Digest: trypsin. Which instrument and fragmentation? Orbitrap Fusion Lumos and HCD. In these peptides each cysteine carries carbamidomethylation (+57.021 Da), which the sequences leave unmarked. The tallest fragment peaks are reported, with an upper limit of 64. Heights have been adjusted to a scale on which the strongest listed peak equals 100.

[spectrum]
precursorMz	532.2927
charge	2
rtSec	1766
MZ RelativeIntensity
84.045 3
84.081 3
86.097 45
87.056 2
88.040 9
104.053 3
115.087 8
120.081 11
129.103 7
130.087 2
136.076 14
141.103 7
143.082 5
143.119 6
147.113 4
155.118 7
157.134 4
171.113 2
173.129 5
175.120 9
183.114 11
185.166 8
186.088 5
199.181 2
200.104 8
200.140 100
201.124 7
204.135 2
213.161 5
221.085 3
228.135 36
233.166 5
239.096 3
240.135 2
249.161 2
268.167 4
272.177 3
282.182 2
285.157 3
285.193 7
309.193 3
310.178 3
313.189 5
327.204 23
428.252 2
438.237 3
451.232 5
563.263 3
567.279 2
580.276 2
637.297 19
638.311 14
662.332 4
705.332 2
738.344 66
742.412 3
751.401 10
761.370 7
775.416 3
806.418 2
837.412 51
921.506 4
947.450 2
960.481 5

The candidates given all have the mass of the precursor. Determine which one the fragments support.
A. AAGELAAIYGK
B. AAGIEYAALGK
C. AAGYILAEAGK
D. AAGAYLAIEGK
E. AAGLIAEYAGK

Answer E: AAGLIAEYAGK.

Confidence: 99%
Assignments: 84.045 immonium E-H2O, 84.081 immonium K-NH3, 86.097 immonium L/I, 115.087 a2, 129.103 y1-H2O, 130.087 y1-NH3, 136.076 immonium Y, 143.082 b2, 147.113 y1, 200.104 b3, 204.135 y2, 285.193 a4, 313.189 b4, 438.237 y4, 567.279 y5, 638.311 y6, 751.401 y7, 921.506 y9